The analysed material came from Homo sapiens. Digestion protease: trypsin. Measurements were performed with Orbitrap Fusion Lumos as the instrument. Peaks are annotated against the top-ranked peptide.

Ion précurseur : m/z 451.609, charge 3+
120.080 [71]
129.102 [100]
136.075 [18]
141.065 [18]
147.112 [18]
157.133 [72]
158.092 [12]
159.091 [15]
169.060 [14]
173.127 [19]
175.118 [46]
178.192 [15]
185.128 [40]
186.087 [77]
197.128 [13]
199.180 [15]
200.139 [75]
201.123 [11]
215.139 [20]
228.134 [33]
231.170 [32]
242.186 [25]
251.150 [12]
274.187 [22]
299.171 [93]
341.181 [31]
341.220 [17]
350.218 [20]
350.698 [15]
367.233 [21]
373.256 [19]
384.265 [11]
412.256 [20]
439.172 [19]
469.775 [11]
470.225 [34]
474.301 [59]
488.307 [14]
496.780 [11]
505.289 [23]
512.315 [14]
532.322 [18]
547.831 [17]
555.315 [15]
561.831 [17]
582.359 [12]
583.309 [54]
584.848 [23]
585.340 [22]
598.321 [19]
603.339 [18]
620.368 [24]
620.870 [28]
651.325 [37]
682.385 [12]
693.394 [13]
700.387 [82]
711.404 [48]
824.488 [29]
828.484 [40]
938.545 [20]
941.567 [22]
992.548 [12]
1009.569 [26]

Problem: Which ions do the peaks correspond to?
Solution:
  157.133 a2+
  185.128 b2+
  231.170 y2+
  299.171 b3+
  341.181 internal KPD
  341.220 internal NLL
  350.698 y6++
  367.233 b7-NH3++
  412.256 b4+
  470.225 internal PDKE
  488.307 y4+
  561.831 b10++
  583.309 internal PDKEI
  584.848 y10++
  603.339 y5+
  620.368 y11++
  620.870 y11++ isotope
  700.387 y6+
  828.484 y7+
  941.567 y8+

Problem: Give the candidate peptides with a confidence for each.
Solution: IANLLKPDKEIV (prob. 0.99)

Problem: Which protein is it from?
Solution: Retinol-binding protein 1 (RBP1, P09455), residues 33 to 44.